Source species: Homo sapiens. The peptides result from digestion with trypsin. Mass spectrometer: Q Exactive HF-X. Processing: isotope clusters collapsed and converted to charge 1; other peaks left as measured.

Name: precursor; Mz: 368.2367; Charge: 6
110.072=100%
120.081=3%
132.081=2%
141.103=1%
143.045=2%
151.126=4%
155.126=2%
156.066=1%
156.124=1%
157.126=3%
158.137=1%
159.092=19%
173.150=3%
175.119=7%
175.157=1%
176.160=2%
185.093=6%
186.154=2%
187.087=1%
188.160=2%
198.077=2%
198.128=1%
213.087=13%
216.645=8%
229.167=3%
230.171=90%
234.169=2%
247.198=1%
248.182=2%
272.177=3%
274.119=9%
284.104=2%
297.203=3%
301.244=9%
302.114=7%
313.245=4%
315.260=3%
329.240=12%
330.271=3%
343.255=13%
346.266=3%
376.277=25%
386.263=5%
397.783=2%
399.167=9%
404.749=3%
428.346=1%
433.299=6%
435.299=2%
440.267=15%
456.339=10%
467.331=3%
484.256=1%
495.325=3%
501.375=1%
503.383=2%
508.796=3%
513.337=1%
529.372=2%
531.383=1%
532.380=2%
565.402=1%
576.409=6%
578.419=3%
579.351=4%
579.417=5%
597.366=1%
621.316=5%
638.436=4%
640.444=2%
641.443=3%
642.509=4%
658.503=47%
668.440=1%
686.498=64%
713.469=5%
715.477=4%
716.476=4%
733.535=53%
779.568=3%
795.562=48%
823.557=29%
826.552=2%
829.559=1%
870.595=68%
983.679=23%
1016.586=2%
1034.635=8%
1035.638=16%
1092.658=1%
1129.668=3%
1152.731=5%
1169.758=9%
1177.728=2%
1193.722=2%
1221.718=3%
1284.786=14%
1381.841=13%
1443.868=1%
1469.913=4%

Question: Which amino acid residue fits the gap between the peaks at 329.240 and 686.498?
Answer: The gap comes to 357.258. The residue that fits is lysine (K) with a TMT 6/10/11-plex tag, residue mass 357.258.

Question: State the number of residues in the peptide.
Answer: It contains 10 residues.

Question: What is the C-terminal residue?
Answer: Lysine [K].

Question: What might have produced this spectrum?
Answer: [TMT6plex]-VK[TMT6plex]HPDWLHK[TMT6plex]K[TMT6plex]
Certainty: 0.99
Competing matches: none

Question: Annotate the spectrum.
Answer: y1 +K[TMT6plex] (376.277); y2 +K[TMT6plex] (733.535); y3 +H (870.595); y4 +L (983.679); y5 +W (1169.758); y6 +D (1284.786); y7 +P (1381.841); b1 +[TMT6plex]-V (329.240); b2 +K[TMT6plex] (686.498); b3 +H (823.557); b5 +PD (1035.638); b6 +W (1221.718); y5-NH3 (1152.731); a1 (301.244); a2 (658.503); a3 (795.562); a6 (1193.722); int(PD-CO) (185.093); int(PD) (213.087); int(DW-CO) (274.119); int(DW) (302.114); int(PDW) (399.167); int(K[TMT6plex]H-CO) (467.331); int(K[TMT6plex]H) (495.325); imm(H) (110.072); imm(W) (159.092); cleaved tag (230.171)

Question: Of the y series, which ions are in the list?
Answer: y1, y2, y3, y4, y5, y6 and y7.

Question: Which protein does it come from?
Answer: DNA polymerase epsilon catalytic subunit A (POLE, Q07864), residues 1161 to 1170.